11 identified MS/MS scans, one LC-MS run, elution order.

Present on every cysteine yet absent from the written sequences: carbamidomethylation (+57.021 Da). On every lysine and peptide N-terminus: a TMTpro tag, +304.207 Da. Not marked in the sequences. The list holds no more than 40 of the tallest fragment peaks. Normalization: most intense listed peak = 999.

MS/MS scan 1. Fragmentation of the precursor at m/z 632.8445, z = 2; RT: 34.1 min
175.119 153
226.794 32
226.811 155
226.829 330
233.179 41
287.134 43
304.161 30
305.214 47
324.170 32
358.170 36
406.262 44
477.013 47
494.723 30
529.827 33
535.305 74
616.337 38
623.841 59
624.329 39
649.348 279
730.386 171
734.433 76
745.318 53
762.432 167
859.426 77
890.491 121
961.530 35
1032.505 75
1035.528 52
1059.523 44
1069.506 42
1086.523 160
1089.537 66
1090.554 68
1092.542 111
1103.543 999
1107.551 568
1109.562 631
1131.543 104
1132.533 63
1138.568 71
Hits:
  TENLQAER [0.99]
Precursor mass error: +0.1 ppm
Interpreted peaks: 175.119 (y(1)) | 304.161 (y(2)) | 616.337 (y(5)) | 730.386 (y(6)) | 859.426 (y(7)) | 406.262 (b(1)) | 535.305 (b(2)) | 649.348 (b(3)) | 762.432 (b(4)) | 890.491 (b(5)) | 961.530 (b(6)) | 287.134 (y(2)-NH3) | 358.170 (y(3)-NH3) | 734.433 (a(4)) | 623.841 (precursor-H2O^2) | 624.329 (precursor-NH3^2) | 305.214 (tag ion)

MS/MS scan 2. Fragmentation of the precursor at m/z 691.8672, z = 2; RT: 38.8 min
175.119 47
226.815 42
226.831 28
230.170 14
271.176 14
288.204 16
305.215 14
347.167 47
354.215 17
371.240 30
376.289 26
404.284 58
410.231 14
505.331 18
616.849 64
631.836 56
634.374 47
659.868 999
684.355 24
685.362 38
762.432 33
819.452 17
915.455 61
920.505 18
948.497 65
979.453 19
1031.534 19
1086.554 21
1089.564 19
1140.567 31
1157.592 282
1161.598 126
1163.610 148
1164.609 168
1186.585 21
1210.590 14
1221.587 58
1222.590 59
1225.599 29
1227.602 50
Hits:
  VTEQGEM[+15.9949]IR [0.90]
Precursor mass error: +0.2 ppm
Interpreted peaks: 175.119 (y(1)) | 288.204 (y(2)) | 979.453 (y(8)) | 404.284 (b(1)) | 505.331 (b(2)) | 634.374 (b(3)) | 762.432 (b(4)) | 819.452 (b(5)) | 948.497 (b(6)) | 271.176 (y(2)-NH3) | 371.240 (y(3)-CH4SO) | 685.362 (y(6)-CH4SO) | 915.455 (y(8)-CH4SO) | 1031.534 (b(7)-CH4SO) | 376.289 (a(1)) | 920.505 (a(6)) | 659.868 (precursor-CH4SO^2) | 305.215 (tag ion)

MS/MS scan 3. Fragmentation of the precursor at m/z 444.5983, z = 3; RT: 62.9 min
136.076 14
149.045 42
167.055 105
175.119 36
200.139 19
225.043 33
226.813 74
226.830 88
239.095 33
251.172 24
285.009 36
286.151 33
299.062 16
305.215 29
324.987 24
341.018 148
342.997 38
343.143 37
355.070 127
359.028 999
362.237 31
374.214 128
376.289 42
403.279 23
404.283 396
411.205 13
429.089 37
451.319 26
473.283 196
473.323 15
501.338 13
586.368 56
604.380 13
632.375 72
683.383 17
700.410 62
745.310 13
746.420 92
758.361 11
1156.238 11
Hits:
  VPMNIVAQR [0.99]
Precursor mass error: +1.1 ppm
Interpreted peaks: 175.119 (y(1)) | 374.214 (y(3)) | 473.283 (y(4)) | 586.368 (y(5)) | 700.410 (y(6)) | 404.283 (b(1)) | 501.338 (b(2)) | 632.375 (b(3)) | 746.420 (b(4)) | 286.151 (y(2)-NH3) | 683.383 (y(6)-NH3) | 376.289 (a(1)) | 604.380 (a(3)) | 343.143 (PMN internal) | 305.215 (tag ion)

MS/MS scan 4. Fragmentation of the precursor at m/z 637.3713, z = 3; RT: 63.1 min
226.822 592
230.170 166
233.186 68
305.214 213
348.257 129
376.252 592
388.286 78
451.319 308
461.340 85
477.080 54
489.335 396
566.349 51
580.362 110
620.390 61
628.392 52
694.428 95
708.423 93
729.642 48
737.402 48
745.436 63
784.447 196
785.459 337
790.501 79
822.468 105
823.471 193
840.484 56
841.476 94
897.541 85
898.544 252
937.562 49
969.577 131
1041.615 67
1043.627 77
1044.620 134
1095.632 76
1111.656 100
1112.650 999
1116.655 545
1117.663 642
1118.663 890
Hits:
  TITVAFQHAADK [0.90]
Precursor mass error: +0.1 ppm
Interpreted peaks: 451.319 (y(1)) | 566.349 (y(2)) | 708.423 (y(4)) | 620.390 (b(3)) | 790.501 (b(5)) | 937.562 (b(6)) | 305.214 (tag ion)

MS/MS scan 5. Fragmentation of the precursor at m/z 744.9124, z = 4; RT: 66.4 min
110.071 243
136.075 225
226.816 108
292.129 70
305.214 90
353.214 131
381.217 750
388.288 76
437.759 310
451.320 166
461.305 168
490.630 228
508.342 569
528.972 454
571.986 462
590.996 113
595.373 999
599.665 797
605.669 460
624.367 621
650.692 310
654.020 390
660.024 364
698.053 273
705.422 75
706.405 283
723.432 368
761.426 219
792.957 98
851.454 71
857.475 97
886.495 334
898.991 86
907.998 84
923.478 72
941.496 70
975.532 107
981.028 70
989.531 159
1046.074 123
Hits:
  GVYHLYKDETYLYQSGK [0.99]
Precursor mass error: -0.3 ppm
Interpreted peaks: 451.320 (y(1)) | 508.342 (y(2)) | 595.373 (y(3)) | 723.432 (y(4)) | 886.495 (y(5)) | 461.305 (b(2)) | 624.367 (b(3)) | 761.426 (b(4)) | 381.217 (b(4)^2) | 437.759 (b(5)^2) | 490.630 (b(7)^3) | 792.957 (b(8)^2) | 528.972 (b(8)^3) | 857.475 (b(9)^2) | 571.986 (b(9)^3) | 907.998 (b(10)^2) | 605.669 (b(10)^3) | 989.531 (b(11)^2) | 660.024 (b(11)^3) | 1046.074 (b(12)^2) | 705.422 (y(4)-H2O) | 706.405 (y(4)-NH3) | 353.214 (y(4)-H2O^2) | 898.991 (b(10)-H2O^2) | 292.129 (YQ internal) | 110.071 (imm. H) | 136.075 (imm. Y) | 305.214 (tag ion)

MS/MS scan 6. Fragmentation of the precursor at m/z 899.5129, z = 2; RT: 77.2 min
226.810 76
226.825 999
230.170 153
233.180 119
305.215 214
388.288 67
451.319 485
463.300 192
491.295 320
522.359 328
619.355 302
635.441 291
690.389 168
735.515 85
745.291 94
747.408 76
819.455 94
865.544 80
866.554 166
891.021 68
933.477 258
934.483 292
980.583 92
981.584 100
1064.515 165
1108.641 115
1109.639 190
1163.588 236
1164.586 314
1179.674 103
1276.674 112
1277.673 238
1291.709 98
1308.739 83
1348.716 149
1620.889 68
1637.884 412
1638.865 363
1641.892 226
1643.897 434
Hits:
  WQAGADMVLAK [0.99]
Precursor mass error: +0.5 ppm
Interpreted peaks: 451.319 (y(1)) | 522.359 (y(2)) | 635.441 (y(3)) | 865.544 (y(5)) | 980.583 (y(6)) | 1108.641 (y(8)) | 1179.674 (y(9)) | 491.295 (b(1)) | 619.355 (b(2)) | 690.389 (b(3)) | 747.408 (b(4)) | 933.477 (b(6)) | 1064.515 (b(7)) | 1163.588 (b(8)) | 1276.674 (b(9)) | 463.300 (a(1)) | 305.215 (tag ion) | 934.483 (b(6)+i) | 981.584 (y(6)+i) | 1164.586 (b(8)+i)

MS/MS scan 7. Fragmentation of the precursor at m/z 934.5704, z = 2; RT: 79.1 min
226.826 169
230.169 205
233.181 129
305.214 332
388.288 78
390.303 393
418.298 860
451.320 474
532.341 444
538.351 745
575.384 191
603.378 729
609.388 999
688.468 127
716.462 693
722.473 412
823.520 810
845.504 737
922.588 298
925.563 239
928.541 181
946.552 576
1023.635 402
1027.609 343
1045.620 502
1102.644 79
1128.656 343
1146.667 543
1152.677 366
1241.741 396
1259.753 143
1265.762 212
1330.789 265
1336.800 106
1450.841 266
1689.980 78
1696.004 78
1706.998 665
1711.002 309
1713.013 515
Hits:
  INALETVTIASK [0.99]
Precursor mass error: -0.7 ppm
Interpreted peaks: 451.320 (y(1)) | 538.351 (y(2)) | 609.388 (y(3)) | 722.473 (y(4)) | 823.520 (y(5)) | 922.588 (y(6)) | 1023.635 (y(7)) | 1152.677 (y(8)) | 1265.762 (y(9)) | 1336.800 (y(10)) | 1450.841 (y(11)) | 418.298 (b(1)) | 532.341 (b(2)) | 603.378 (b(3)) | 716.462 (b(4)) | 845.504 (b(5)) | 946.552 (b(6)) | 1045.620 (b(7)) | 1146.667 (b(8)) | 1259.753 (b(9)) | 1330.789 (b(10)) | 928.541 (b(6)-H2O) | 1027.609 (b(7)-H2O) | 1128.656 (b(8)-H2O) | 1241.741 (b(9)-H2O) | 390.303 (a(1)) | 575.384 (a(3)) | 688.468 (a(4)) | 925.563 (precursor-H2O^2) | 305.214 (tag ion)

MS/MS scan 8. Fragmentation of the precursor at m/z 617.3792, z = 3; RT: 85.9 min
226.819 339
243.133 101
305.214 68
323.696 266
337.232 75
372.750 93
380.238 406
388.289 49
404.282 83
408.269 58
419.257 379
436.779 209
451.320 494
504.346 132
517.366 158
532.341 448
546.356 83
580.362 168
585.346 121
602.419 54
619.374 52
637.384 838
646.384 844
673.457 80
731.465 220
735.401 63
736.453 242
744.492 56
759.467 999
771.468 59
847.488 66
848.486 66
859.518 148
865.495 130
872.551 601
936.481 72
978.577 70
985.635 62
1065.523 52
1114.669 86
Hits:
  NLNLLLEVGEK [0.99]
Precursor mass error: -0.7 ppm
Interpreted peaks: 451.320 (y(1)) | 580.362 (y(2)) | 637.384 (y(3)) | 736.453 (y(4)) | 865.495 (y(5)) | 978.577 (y(6)) | 419.257 (b(1)) | 532.341 (b(2)) | 646.384 (b(3)) | 759.467 (b(4)) | 872.551 (b(5)) | 985.635 (b(6)) | 1114.669 (b(7)) | 619.374 (y(3)-H2O) | 847.488 (y(5)-H2O) | 504.346 (a(2)) | 243.133 (LE internal) | 305.214 (tag ion) | 848.486 (y(5)-H2O+i)

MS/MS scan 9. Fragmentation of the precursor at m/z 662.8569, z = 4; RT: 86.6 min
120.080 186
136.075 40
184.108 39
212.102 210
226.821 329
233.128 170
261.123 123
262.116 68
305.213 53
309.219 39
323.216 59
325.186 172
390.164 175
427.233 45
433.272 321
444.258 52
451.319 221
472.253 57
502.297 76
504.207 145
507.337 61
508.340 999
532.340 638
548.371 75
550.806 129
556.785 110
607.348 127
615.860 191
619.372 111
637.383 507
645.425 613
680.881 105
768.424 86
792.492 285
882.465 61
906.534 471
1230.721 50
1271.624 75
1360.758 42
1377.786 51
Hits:
  QVIFNPNLFPYENMEGK [0.99]
Precursor mass error: +0.7 ppm
Interpreted peaks: 451.319 (y(1)) | 508.340 (y(2)) | 637.383 (y(3)) | 768.424 (y(4)) | 882.465 (y(5)) | 1271.624 (y(8)) | 433.272 (b(1)) | 532.340 (b(2)) | 645.425 (b(3)) | 792.492 (b(4)) | 906.534 (b(5)) | 1230.721 (b(8)) | 1377.786 (b(9)) | 619.372 (y(3)-H2O) | 1360.758 (b(9)-NH3) | 184.108 (NP-CO internal) | 212.102 (NP internal) | 233.128 (PY-CO internal) | 261.123 (PY internal) | 262.116 (FN internal) | 325.186 (PNL internal) | 390.164 (PYE internal) | 472.253 (IFNP internal) | 504.207 (PYEN internal) | 120.080 (imm. F) | 136.075 (imm. Y) | 305.213 (tag ion)

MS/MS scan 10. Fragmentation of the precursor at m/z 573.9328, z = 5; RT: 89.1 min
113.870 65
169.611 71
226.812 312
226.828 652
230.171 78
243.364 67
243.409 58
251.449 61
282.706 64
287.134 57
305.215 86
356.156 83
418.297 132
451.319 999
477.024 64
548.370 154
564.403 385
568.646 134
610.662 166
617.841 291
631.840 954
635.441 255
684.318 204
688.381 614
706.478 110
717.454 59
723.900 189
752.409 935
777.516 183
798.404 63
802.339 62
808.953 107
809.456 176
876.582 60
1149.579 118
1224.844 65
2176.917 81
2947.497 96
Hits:
  RLMEEEGILAGISSGAAVAAALK [0.99]
Precursor mass error: -0.5 ppm
Interpreted peaks: 451.319 (y(1)) | 564.403 (y(2)) | 282.706 (y(2)^2) | 635.441 (y(3)) | 706.478 (y(4)) | 777.516 (y(5)) | 876.582 (y(6)) | 1149.579 (b(7)) | 631.840 (b(8)^2) | 688.381 (b(9)^2) | 723.900 (b(10)^2) | 752.409 (b(11)^2) | 808.953 (b(12)^2) | 287.134 (SGAA internal) | 305.215 (tag ion) | 809.456 (b(12)^2+i)

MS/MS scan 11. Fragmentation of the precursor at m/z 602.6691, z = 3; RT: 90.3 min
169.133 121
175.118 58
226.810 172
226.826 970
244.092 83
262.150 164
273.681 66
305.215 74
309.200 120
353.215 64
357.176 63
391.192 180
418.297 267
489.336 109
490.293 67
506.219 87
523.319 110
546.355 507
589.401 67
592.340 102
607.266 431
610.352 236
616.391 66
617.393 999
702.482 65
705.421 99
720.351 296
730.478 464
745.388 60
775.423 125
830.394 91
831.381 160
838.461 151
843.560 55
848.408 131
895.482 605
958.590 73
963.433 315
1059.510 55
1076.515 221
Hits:
  IQAILDQLTDESR [0.99]
Precursor mass error: -0.0 ppm
Interpreted peaks: 175.118 (y(1)) | 262.150 (y(2)) | 391.192 (y(3)) | 506.219 (y(4)) | 607.266 (y(5)) | 720.351 (y(6)) | 848.408 (y(7)) | 963.433 (y(8)) | 1076.515 (y(9)) | 418.297 (b(1)) | 546.355 (b(2)) | 617.393 (b(3)) | 730.478 (b(4)) | 843.560 (b(5)) | 958.590 (b(6)) | 830.394 (y(7)-H2O) | 831.381 (y(7)-NH3) | 589.401 (a(3)) | 702.482 (a(4)) | 244.092 (DQ internal) | 357.176 (LDQ internal) | 305.215 (tag ion)

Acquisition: Digested with trypsin. The experiment used Orbitrap Fusion Lumos as its mass spectrometer.